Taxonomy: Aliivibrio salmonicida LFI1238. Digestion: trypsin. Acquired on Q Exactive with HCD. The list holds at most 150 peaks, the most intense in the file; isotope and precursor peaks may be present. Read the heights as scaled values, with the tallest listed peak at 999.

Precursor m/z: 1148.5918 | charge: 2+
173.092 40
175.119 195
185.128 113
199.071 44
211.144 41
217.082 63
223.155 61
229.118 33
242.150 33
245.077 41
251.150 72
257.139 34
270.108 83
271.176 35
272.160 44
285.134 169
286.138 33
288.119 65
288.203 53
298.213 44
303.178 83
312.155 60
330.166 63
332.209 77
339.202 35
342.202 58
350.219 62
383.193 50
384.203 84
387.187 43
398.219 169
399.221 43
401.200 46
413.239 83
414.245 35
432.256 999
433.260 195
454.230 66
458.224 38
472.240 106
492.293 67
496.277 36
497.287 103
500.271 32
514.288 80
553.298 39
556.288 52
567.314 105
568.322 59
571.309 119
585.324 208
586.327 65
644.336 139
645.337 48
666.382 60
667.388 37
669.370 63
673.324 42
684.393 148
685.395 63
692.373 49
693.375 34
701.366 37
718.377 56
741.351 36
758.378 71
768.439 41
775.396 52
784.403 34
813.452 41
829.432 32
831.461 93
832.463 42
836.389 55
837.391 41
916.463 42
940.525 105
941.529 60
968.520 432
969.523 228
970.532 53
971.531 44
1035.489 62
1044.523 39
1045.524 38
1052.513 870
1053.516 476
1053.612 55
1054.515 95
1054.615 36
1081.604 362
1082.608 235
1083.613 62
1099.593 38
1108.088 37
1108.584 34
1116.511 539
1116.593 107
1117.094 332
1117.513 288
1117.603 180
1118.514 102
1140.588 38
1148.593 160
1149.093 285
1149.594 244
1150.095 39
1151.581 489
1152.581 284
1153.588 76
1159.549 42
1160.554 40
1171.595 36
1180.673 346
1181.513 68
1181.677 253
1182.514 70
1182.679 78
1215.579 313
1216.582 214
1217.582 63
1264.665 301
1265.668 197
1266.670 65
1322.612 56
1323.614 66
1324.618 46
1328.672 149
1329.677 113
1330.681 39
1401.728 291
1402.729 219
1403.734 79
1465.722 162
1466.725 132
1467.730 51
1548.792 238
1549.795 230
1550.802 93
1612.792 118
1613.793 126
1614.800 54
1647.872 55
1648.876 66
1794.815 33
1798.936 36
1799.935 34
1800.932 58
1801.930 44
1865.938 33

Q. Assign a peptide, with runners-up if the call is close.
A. ALLDTAVFHIVPNM[+15.9949]NPDGSIR
Certainty: 99%
Alternatives: none

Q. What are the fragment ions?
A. 173.092 [internal TA]; 175.119 [y1]; 185.128 [b2]; 199.071 [internal DT-H2O]; 217.082 [internal DT]; 223.155 [internal HI-CO]; 229.118 [internal LD]; 251.150 [internal HI]; 257.139 [internal FH-CO]; 270.108 [internal PDG]; 271.176 [y2-NH3]; 272.160 [internal TAV]; 285.134 [internal FH]; 286.138 [internal FH 13C]; 288.119 [internal DTA]; 288.203 [y2]; 298.213 [b3]; 312.155 [internal LDT-H2O]; 330.166 [internal LDT]; 342.202 [internal LLD]; 350.219 [internal HIV]; 384.203 [internal VFH]; 387.187 [internal DTAV]; 398.219 [internal FHI]; 399.221 [internal FHI 13C]; 401.200 [internal LDTA]; 413.239 [b4]; 414.245 [y4-H2O]; 432.256 [y4]; 433.260 [y4 13C]; 496.277 [b5-H2O]; 497.287 [internal VFHI]; 514.288 [b5]; 567.314 [b6-H2O]; 568.322 [b6-H2O 13C]; 585.324 [b6]; 586.327 [b6 13C]; 644.336 [y6]; 645.337 [y6 13C]; 666.382 [b7-H2O]; 667.388 [b7-H2O 13C]; 684.393 [b7]; 685.395 [b7 13C]; 741.351 [y7-NH3]; 758.378 [y7]; 813.452 [b8-H2O]; 831.461 [b8]; 832.463 [b8 13C]; 940.525 [a9]; 941.529 [a9 13C]; 968.520 [b9]; 969.523 [b9 13C]; 970.532 [b9 13C2]; 971.531 [b9 13C3]; 1052.513 [y10-CH4SO]; 1053.516 [y10-CH4SO 13C]; 1053.612 [a10]; 1054.515 [y10-CH4SO 13C2]; 1054.615 [a10 13C]; 1081.604 [b10]; 1082.608 [b10 13C]; 1083.613 [b10 13C2]; 1116.511 [y10]; 1116.593 [precursor-CH4SO++]; 1117.513 [y10 13C]; 1118.514 [y10 13C2]; 1148.593 [precursor++]; 1149.093 [precursor++ 13C]; 1149.594 [precursor++ 13C2]; 1150.095 [precursor++ 13C3]; 1151.581 [y11-CH4SO]; 1152.581 [y11-CH4SO 13C]; 1153.588 [y11-CH4SO 13C2]; 1180.673 [b11]; 1181.677 [b11 13C]; 1182.679 [b11 13C2]; 1215.579 [y11]; 1216.582 [y11 13C]; 1217.582 [y11 13C2]; 1264.665 [y12-CH4SO]; 1265.668 [y12-CH4SO 13C]; 1266.670 [y12-CH4SO 13C2]; 1328.672 [y12]; 1329.677 [y12 13C]; 1330.681 [y12 13C2]; 1401.728 [y13-CH4SO]; 1402.729 [y13-CH4SO 13C]; 1403.734 [y13-CH4SO 13C2]; 1465.722 [y13]; 1466.725 [y13 13C]; 1467.730 [y13 13C2]; 1548.792 [y14-CH4SO]; 1549.795 [y14-CH4SO 13C]; 1550.802 [y14-CH4SO 13C2]; 1612.792 [y14]; 1613.793 [y14 13C]; 1614.800 [y14 13C2]; 1800.932 [b17-CH4SO]; 1801.930 [b17-CH4SO 13C]; 1865.938 [y17-H2O]
Probable second peptide in the scan: RSDNSLYSEEFATFGADEVYDQSHAEGFIR/3 at m/z 1147.52, with 492.293 [y4]; 673.324 [b6]; 692.373 [y6]; 829.432 [y7]; 836.389 [b7]; 916.463 [y8]; 1044.523 [y9]; 1159.549 [y10]; 1181.513 [b10]; 1322.612 [y11]